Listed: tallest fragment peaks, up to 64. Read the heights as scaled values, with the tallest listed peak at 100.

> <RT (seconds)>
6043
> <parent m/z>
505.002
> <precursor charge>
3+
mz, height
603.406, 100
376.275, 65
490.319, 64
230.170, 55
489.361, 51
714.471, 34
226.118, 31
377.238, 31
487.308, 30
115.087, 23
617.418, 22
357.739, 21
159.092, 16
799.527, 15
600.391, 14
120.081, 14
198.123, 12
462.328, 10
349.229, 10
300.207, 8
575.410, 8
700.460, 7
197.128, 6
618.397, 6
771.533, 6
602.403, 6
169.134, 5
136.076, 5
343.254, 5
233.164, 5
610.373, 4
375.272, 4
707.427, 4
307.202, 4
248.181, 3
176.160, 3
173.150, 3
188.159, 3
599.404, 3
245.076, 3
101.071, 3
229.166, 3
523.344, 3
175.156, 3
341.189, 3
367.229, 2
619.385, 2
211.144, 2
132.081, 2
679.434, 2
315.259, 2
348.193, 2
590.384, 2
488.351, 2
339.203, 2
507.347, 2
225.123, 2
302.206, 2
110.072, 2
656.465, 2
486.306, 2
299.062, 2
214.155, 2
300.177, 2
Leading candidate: [TMT6plex]-FLLPVPQLK[TMT6plex] (99%)
Elemental formula: C69[13C]8H127N13[15N]2O15 | Theoretical neutral mass: 1511.9845 Da | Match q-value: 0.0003 | From protein: Leucine rich alpha-2-glycoprotein 1 (LRG1, A0AAA9TBW3) | Organism: Bos taurus | Observed mass: 1511.984 Da
Identified fragments:
376.275,y1+
489.361,y2+
617.418,y3+
714.471,y4+
357.739,y4++
377.238,b1+
490.319,b2+
603.406,b3+
700.460,b4+
799.527,b5+
599.404,y3-H2O+
600.391,y3-NH3+
349.229,y4-NH3++
462.328,a2+
575.410,a3+
771.533,a5+
169.134,internal PV-CO
197.128,internal PV
198.123,internal PQ-CO
211.144,internal LP
226.118,internal PQ
339.203,internal PQL
101.071,Imm-Q
120.081,Imm-F
230.170,intact tag

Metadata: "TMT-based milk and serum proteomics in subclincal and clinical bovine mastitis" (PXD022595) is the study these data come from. The sample originates from Bos taurus. Experimental condition: material: serum. The enzyme used for digestion was trypsin. The mass spectrometer was Q Exactive.